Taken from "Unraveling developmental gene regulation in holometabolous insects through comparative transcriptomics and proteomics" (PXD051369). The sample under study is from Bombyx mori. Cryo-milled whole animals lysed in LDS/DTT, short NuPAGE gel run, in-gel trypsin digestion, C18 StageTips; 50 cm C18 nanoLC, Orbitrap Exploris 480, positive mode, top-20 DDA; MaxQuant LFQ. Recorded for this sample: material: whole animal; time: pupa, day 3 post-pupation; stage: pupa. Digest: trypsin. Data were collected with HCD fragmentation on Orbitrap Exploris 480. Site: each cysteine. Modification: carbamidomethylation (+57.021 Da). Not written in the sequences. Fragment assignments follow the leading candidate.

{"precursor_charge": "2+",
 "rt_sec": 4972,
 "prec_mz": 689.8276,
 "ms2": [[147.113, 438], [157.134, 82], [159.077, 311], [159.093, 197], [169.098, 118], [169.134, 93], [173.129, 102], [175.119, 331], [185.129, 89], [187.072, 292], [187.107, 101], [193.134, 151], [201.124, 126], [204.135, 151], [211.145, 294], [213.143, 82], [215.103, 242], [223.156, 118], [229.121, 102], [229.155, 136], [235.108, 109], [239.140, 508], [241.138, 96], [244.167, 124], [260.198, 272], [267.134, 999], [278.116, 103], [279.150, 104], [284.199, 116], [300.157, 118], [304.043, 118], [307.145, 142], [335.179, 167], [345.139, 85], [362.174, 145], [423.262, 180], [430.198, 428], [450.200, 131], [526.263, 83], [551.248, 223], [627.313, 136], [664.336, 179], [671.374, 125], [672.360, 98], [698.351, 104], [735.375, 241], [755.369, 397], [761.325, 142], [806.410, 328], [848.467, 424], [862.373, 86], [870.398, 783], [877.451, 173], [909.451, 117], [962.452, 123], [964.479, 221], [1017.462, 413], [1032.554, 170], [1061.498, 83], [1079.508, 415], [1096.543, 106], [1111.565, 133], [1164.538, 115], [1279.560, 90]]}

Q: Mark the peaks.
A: 147.113 is y1+ +K | 204.135 is y2+ +G | 335.179 is y3+ +M | 450.200 is y4+ +D | 551.248 is y5+ +T | 664.336 is y6+ +L | 735.375 is y7+ +A | 806.410 is y8+ +A | 877.451 is y9+ +A | 964.479 is y10+ +S | 1079.508 is y11+ +D | 187.072 is b2+ +DA | 300.157 is b3+ +I | 187.107 is y2-NH3+ | 1061.498 is y11-H2O+ | 159.077 is a2+

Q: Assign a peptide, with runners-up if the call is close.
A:
1. DAIDSAAALTDMGK	99%